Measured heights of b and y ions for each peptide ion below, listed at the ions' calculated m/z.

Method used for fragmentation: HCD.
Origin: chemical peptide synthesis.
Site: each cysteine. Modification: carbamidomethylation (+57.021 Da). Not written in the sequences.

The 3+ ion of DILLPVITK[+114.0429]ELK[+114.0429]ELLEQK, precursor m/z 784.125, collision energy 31
- 147.113; 3 (y1)
- 229.118; 51 (b2)
- 275.171; 7 (y2)
- 342.202; 58 (b3)
- 404.214; 7 (y3)
- 455.286; 7 (b4)
- 517.298; 7 (y4)
- 630.382; 5 (y5)
- 743.417; 3 (y10 2+)
- 759.425; 7 (y6)
- 793.941; 9 (y11 2+)
- 850.483; 14 (y12 2+)
- 900.017; 4 (y13 2+)
- 948.544; 100 (y14 2+)
- 1001.563; 6 (y7)
- 1005.086; 16 (y15 2+)
- 1061.628; 8 (y16 2+)
- 1114.647; 4 (y8)
- 1243.689; 4 (y9)
- 1485.827; 3 (y10)
- 1586.875; 4 (y11)

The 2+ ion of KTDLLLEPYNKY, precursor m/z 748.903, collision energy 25
- 182.081; 4 (y1)
- 230.150; 12 (b2)
- 310.176; 44 (y2)
- 345.177; 22 (b3)
- 407.193; 3 (y6 2+)
- 424.219; 21 (y3)
- 455.766; 3 (b8 2+)
- 458.261; 26 (b4)
- 571.345; 48 (b5)
- 587.282; 5 (y4)
- 658.366; 15 (b11 2+)
- 684.335; 100 (y5)
- 684.429; 44 (b6)
- 910.524; 3 (b8)
- 926.462; 31 (y7)
- 1039.546; 20 (y8)
- 1073.588; 25 (b9)
- 1152.630; 12 (y9)
- 1187.631; 33 (b10)
- 1267.657; 14 (y10)
- 1315.726; 2 (b11)
- 1368.705; 19 (y11)

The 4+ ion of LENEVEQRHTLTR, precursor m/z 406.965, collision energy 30
- 175.119; 17 (y1)
- 243.134; 15 (b2)
- 245.653; 1 (y4 2+)
- 276.167; 12 (y2)
- 304.510; 3 (y7 3+)
- 314.182; 4 (y5 2+)
- 347.525; 3 (y8 3+)
- 357.177; 4 (b3)
- 380.548; 7 (y9 3+)
- 389.251; 15 (y3)
- 392.233; 10 (y6 2+)
- 423.562; 5 (y10 3+)
- 450.565; 14 (b11 3+)
- 456.262; 61 (y7 2+)
- 461.576; 13 (y11 3+)
- 486.219; 1 (b4)
- 490.298; 24 (y4)
- 504.590; 7 (y12 3+)
- 520.783; 100 (y8 2+)
- 570.318; 94 (y9 2+)
- 627.357; 12 (y5)
- 634.839; 50 (y10 2+)
- 675.344; 2 (b11 2+)
- 691.860; 18 (y11 2+)

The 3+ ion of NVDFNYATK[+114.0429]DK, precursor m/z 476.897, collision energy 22
- 147.113; 3 (y1)
- 214.119; 27 (b2)
- 262.140; 10 (y2)
- 303.166; 11 (y4 2+)
- 329.146; 5 (b3)
- 338.685; 8 (y5 2+)
- 420.217; 6 (y6 2+)
- 476.214; 4 (b4)
- 477.238; 17 (y7 2+)
- 504.278; 20 (y3)
- 550.772; 10 (y8 2+)
- 590.257; 34 (b5)
- 605.325; 100 (y4)
- 608.286; 46 (y9 2+)
- 657.820; 12 (y10 2+)
- 676.362; 47 (y5)
- 753.320; 25 (b6)
- 824.357; 2 (b7)
- 839.426; 11 (y6)
- 953.469; 7 (y7)

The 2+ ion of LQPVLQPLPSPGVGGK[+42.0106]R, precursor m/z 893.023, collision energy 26
- 175.119; 2 (y1)
- 242.150; 19 (b2)
- 339.203; 3 (b3)
- 438.271; 32 (b4)
- 459.267; 3 (y4)
- 551.355; 12 (b5)
- 553.819; 3 (y11 2+)
- 617.849; 3 (y12 2+)
- 674.391; 2 (y13 2+)
- 679.414; 18 (b6)
- 712.410; 7 (y7)
- 772.451; 73 (y15 2+)
- 889.551; 3 (b8)
- 896.495; 30 (y9)
- 1009.579; 3 (y10)
- 1073.635; 2 (b10)
- 1106.632; 100 (y11)
- 1234.690; 19 (y12)
- 1347.774; 13 (y13)
- 1446.843; 2 (y14)
- 1543.896; 13 (y15)

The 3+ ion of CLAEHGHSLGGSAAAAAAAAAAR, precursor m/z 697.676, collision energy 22
- 175.119; 2 (y1)
- 246.156; 2 (y2)
- 317.193; 9 (y3)
- 388.230; 15 (y4)
- 446.690; 2 (b8 2+)
- 459.267; 24 (y5)
- 503.232; 11 (b9 2+)
- 530.305; 31 (y6)
- 531.743; 5 (b10 2+)
- 560.254; 9 (b11 2+)
- 601.342; 62 (y7)
- 603.770; 20 (b12 2+)
- 639.288; 38 (b13 2+)
- 672.379; 49 (y8)
- 674.807; 84 (b14 2+)
- 710.325; 100 (b15 2+)
- 743.416; 42 (y9)
- 745.844; 87 (b16 2+)
- 781.362; 55 (b17 2+)
- 814.453; 27 (y10)
- 816.881; 27 (b18 2+)
- 852.400; 25 (b19 2+)
- 873.935; 4 (y20 2+)
- 885.490; 9 (y11)
- 887.918; 13 (b20 2+)
- 909.454; 7 (y21 2+)
- 923.437; 5 (b21 2+)
- 1086.565; 7 (y14)

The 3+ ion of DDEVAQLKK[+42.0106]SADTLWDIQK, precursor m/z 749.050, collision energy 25
- 147.113; 12 (y1)
- 231.061; 25 (b2)
- 275.171; 4 (y2)
- 360.104; 55 (b3)
- 459.172; 25 (b4)
- 503.282; 14 (y4)
- 530.209; 11 (b5)
- 614.314; 4 (b11 2+)
- 658.268; 4 (b6)
- 689.362; 49 (y5)
- 722.352; 19 (b13 2+)
- 737.899; 20 (y12 2+)
- 771.352; 5 (b7)
- 794.441; 21 (y13 2+)
- 802.446; 18 (y6)
- 858.470; 21 (y14 2+)
- 893.989; 100 (y15 2+)
- 903.493; 19 (y7)
- 943.523; 28 (y16 2+)
- 1008.044; 13 (y17 2+)
- 1018.520; 29 (y8)
- 1089.557; 10 (y9)
- 1156.584; 5 (b10)
- 1176.589; 11 (y10)
- 1346.695; 5 (y11)

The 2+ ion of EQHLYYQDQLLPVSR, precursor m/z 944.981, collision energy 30
- 175.119; 28 (y1)
- 258.108; 11 (b2)
- 262.151; 8 (y2)
- 395.167; 87 (b3)
- 458.272; 100 (y4)
- 508.251; 48 (b4)
- 571.356; 15 (y5)
- 671.315; 31 (b5)
- 684.440; 11 (y6)
- 812.499; 27 (y7)
- 816.431; 43 (y13 2+)
- 880.460; 8 (y14 2+)
- 1055.584; 28 (y9)
- 1205.522; 19 (b9)
- 1218.648; 66 (y10)
- 1381.711; 96 (y11)
- 1431.690; 14 (b11)
- 1494.795; 39 (y12)
- 1631.854; 7 (y13)

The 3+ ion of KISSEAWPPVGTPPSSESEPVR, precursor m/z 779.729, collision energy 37
- 175.119; 17 (y1)
- 186.124; 2 (y3 2+)
- 242.186; 2 (b2)
- 329.218; 3 (b3)
- 371.240; 28 (y3)
- 401.708; 5 (b7 2+)
- 450.235; 6 (b8 2+)
- 494.241; 29 (y9 2+)
- 498.761; 2 (b9 2+)
- 500.283; 3 (y4)
- 542.767; 100 (y10 2+)
- 545.293; 4 (b5)
- 587.315; 19 (y5)
- 616.330; 14 (b6)
- 716.357; 7 (y6)
- 719.862; 1 (y14 2+)
- 768.389; 15 (y15 2+)
- 802.409; 48 (b7)
- 803.389; 34 (y7)
- 890.421; 28 (y8)
- 899.462; 5 (b8)
- 961.468; 2 (y18 2+)
- 987.474; 69 (y9)
- 996.515; 1 (b9)
- 1084.527; 62 (y10)
- 1095.583; 3 (b10)
- 1152.605; 2 (b11)
- 1185.575; 3 (y11)
- 1242.596; 16 (y12)
- 1253.652; 4 (b12)
- 1341.664; 3 (y13)
- 1438.717; 5 (y14)